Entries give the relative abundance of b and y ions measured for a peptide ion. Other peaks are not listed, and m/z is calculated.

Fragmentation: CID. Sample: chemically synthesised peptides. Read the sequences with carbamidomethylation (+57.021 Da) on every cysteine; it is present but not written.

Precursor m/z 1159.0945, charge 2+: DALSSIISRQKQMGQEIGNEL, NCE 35
BEGIN PEAKS
387.187 3.0 = b4,
474.219 2.0 = b5,
545.293 13.0 = y5,
587.304 7.0 = b6,
600.341 1.0 = b11 2+,
623.808 1.0 = y11 2+,
664.370 5.0 = b12 2+,
674.336 7.0 = y6,
687.838 4.0 = y12 2+,
700.388 6.0 = b7,
729.890 3.0 = b13 2+,
758.401 1.0 = b14 2+,
765.888 1.0 = y13 2+,
787.420 4.0 = b8,
802.394 3.0 = y7,
809.404 5.0 = y14 2+,
822.430 6.0 = b15 2+,
859.416 12.0 = y8,
865.946 5.0 = y15 2+,
886.952 8.0 = b16 2+,
922.488 4.0 = y16 2+,
943.521 72.0 = b9,
966.004 12.0 = y17 2+,
972.004 14.0 = b18 2+,
990.456 21.0 = y9,
1009.520 19.0 = y18 2+,
1029.026 46.0 = b19 2+,
1066.062 6.0 = y19 2+,
1071.579 51.0 = b10,
1093.547 75.0 = b20 2+,
1101.581 100.0 = y20 2+,
1118.515 21.0 = y10,
1199.674 97.0 = b11,
1246.610 17.0 = y11,
1327.733 60.0 = b12,
1374.668 5.0 = y12,
1458.773 58.0 = b13,
1515.795 14.0 = b14,
1530.769 11.0 = y13,
1617.801 26.0 = y14,
1643.853 21.0 = b15,
1730.885 13.0 = y15,
1772.896 16.0 = b16,
1843.969 2.0 = y16,
1885.980 2.0 = b17,
1931.001 2.0 = y17
END PEAKS

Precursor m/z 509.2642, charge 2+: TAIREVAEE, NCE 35
BEGIN PEAKS
148.060 10.0 = y1,
173.092 9.0 = b2,
277.103 17.0 = y2,
286.176 3.0 = b3,
348.140 33.0 = y3,
366.680 2.0 = y6 2+,
371.216 4.0 = b7 2+,
423.222 7.0 = y7 2+,
435.738 42.0 = b8 2+,
442.277 18.0 = b4,
447.209 5.0 = y4,
458.740 1.0 = y8 2+,
571.320 6.0 = b5,
576.251 4.0 = y5,
670.388 80.0 = b6,
732.352 16.0 = y6,
741.425 96.0 = b7,
845.436 28.0 = y7,
870.468 100.0 = b8,
916.473 1.0 = y8
END PEAKS

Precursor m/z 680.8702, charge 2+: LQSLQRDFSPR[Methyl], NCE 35
BEGIN PEAKS
242.150 5.0 = b2,
286.187 4.0 = y2,
318.161 2.0 = y5 2+,
329.182 4.0 = b3,
373.219 6.0 = y3,
396.212 3.0 = y6 2+,
442.266 3.0 = b4,
460.241 3.0 = y7 2+,
516.783 3.0 = y8 2+,
520.288 84.0 = y4,
560.299 5.0 = y9 2+,
570.325 1.0 = b5,
586.807 5.0 = b10 2+,
624.328 6.0 = y10 2+,
635.315 15.0 = y5,
726.426 5.0 = b6,
791.416 1.0 = y6,
841.453 100.0 = b7,
988.521 6.0 = b8,
1075.553 18.0 = b9,
1172.606 5.0 = b10
END PEAKS